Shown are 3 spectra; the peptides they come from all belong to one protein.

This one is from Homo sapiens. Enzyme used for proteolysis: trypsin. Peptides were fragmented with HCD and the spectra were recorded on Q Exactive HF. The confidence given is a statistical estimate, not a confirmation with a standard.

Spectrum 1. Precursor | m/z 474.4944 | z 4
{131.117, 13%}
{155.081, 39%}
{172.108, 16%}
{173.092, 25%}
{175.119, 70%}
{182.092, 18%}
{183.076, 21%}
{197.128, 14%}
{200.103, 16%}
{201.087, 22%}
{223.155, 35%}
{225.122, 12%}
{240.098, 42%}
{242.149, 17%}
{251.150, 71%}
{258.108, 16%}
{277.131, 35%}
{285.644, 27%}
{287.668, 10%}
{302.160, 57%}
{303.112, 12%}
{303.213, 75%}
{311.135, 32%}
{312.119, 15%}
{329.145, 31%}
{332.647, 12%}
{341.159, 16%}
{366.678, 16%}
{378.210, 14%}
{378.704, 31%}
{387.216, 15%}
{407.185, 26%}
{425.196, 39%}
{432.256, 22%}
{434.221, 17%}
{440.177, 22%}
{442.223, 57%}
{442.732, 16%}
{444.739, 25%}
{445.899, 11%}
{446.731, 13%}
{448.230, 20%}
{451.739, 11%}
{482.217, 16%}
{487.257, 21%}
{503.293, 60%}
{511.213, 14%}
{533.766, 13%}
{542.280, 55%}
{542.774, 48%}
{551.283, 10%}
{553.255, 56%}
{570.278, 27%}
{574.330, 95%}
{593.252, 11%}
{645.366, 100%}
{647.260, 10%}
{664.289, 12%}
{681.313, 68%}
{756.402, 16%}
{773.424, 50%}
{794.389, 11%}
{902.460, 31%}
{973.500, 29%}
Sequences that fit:
* HLC[+71.0371]QQLQAEQAAAEKR	0.90
Peak assignments:
mz,ion
172.108,int. QA-CO
173.092,int. AE-CO
175.119,y1
183.076,int. AE-H2O
200.103,int. QA
201.087,int. AE
223.155,a2
240.098,int. EQ-H2O
242.149,int. QL
251.150,b2
258.108,int. EQ
277.131,b4++
287.668,y5++
303.112,int. C[+71.0371]Q
303.213,y2
311.135,int. QAE-H2O
329.145,int. QAE
332.647,b5-NH3++
341.159,b5++
378.210,y7-H2O++
378.704,y7-NH3++
387.216,y7++
407.185,b3-H2O
425.196,b3
432.256,y3
442.732,y8-H2O++
451.739,y8++
487.257,y9++
503.293,y4
542.280,y10-H2O++
542.774,y10-NH3++
551.283,y10++
553.255,b4
574.330,y5
645.366,y6
664.289,b5-NH3
681.313,b5
756.402,y7-NH3
773.424,y7
794.389,b6
902.460,y8
973.500,y9

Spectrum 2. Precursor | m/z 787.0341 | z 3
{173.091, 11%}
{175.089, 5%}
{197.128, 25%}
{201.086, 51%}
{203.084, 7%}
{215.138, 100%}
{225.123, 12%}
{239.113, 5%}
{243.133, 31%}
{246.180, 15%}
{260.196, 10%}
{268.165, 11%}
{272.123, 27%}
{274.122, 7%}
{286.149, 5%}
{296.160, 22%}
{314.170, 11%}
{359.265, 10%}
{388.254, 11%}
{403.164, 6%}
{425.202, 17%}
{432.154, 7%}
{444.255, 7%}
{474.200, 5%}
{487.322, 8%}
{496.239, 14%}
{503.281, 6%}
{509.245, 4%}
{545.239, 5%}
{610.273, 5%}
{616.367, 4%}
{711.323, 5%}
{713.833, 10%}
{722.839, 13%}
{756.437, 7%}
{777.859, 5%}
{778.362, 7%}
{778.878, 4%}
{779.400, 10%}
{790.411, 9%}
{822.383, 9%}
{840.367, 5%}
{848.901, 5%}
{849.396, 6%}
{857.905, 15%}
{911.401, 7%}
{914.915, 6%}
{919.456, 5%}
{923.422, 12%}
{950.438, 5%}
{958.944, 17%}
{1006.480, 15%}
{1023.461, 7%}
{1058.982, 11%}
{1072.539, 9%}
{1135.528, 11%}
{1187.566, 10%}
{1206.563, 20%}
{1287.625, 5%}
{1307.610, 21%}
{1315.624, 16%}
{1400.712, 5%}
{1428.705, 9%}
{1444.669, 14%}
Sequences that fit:
* ELAEAMAAQHTAESEC[+71.0371]EQLVK	0.90
Peak assignments:
mz,ion
173.091,int. TA
175.089,int. AM-CO
201.086,int. AE
203.084,int. AM
215.138,a2
225.123,b2-H2O
239.113,int. HT
243.133,b2
246.180,y2
272.123,int. AEA
274.122,int. AMA
296.160,b3-H2O
314.170,b3
359.265,y3
403.164,int. AEAM
425.202,b4-H2O
432.154,int. C[+71.0371]EQ
487.322,y4
496.239,b5-H2O
545.239,int. C[+71.0371]EQL
616.367,y5
713.833,y12-H2O++
722.839,y12++
777.859,y13-H2O++
778.362,y13-H2O++ 13C
790.411,y6
822.383,y14++
848.901,y15-H2O++
849.396,y15-NH3++
857.905,y15++
914.915,y16-NH3++
919.456,y7
923.422,y16++
950.438,y17-NH3++
958.944,y17++
1006.480,y8
1023.461,y18++
1058.982,y19++
1135.528,y9
1206.563,y10
1307.610,y11
1444.669,y12

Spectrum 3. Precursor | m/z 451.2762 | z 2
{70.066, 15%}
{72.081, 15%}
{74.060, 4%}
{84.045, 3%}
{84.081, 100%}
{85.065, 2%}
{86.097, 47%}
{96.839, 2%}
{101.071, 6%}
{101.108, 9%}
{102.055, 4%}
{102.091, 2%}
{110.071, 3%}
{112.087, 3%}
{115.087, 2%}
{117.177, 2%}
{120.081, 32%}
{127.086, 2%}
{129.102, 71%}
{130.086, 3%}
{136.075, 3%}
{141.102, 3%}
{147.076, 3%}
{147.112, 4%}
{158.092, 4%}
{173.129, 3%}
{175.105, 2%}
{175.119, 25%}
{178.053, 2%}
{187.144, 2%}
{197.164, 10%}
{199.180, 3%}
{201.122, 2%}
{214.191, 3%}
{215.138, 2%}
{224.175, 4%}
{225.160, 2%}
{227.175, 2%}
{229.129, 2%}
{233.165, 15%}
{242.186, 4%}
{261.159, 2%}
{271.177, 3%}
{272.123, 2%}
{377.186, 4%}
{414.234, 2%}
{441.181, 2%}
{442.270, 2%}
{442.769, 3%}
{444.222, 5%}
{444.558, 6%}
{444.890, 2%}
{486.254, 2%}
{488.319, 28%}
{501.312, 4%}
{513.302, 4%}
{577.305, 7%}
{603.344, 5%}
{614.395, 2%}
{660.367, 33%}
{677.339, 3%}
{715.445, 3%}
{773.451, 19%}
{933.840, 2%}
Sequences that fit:
* KLGN[+0.9840]SLLR	0.99
Peak assignments:
mz,ion
84.081,K-NH3 immonium
86.097,L/I immonium
101.108,a1
112.087,R-NH3 immonium
158.092,y1-NH3
175.119,y1
214.191,a2
224.175,b2-H2O
225.160,b2-NH3
242.186,b2
271.177,y2-NH3
414.234,b4
442.270,parent-H2O++
488.319,y4
603.344,y5
660.367,y6
773.451,y7

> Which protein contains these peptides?
Nuclear mitotic apparatus protein 1 (NUMA1, Q14980).